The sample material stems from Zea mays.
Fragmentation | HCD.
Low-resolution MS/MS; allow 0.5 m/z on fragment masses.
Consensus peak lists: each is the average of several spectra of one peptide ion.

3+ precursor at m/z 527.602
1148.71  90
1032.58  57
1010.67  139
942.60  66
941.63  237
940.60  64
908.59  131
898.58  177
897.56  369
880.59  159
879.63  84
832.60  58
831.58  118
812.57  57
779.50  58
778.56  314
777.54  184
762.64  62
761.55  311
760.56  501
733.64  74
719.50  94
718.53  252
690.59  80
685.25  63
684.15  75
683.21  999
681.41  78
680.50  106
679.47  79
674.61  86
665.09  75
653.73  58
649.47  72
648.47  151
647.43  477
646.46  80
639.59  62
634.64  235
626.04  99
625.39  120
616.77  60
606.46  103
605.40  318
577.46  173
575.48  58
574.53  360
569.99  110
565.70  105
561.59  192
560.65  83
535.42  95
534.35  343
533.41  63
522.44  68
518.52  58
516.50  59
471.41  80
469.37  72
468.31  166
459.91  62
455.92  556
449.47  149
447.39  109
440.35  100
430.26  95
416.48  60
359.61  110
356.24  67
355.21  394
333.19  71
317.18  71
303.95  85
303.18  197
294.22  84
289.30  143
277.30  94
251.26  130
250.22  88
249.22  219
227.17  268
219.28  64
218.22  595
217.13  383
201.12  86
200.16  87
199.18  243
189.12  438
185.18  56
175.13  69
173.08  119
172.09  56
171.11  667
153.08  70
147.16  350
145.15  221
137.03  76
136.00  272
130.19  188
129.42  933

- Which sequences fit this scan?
    TDPEQLHLLSNDAK	firm, 99%

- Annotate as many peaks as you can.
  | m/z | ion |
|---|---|
| 147.16 | y1 |
| 189.12 | a2 |
| 199.18 | b2-H2O |
| 217.13 | b2 |
| 218.22 | y2 |
| 333.19 | y3 |
| 430.26 | y4-NH3 |
| 440.35 | y8-H2O²⁺ |
| 447.39 | y4 |
| 449.47 | y8²⁺ |
| 455.92 | y12³⁺ |
| 534.35 | y5 |
| 535.42 | y5 13C |
| 569.99 | y10²⁺ |
| 634.64 | y11²⁺ |
| 647.43 | y6 |
| 648.47 | y6 13C |
| 683.21 | y12²⁺ |
| 760.56 | y7 |
| 761.55 | y7 13C |
| 897.56 | y8 |
| 898.58 | y8 13C |
| 1010.67 | y9 |

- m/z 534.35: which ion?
  That peak, m/z 534.35, is y5: the last 5 residues (SNDAK), charge 1+.

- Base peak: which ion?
  Assignment for m/z 683.21: y12²⁺, i.e. the last 12 residues (PEQLHLLSNDAK), charge 2+.

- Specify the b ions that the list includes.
  b2.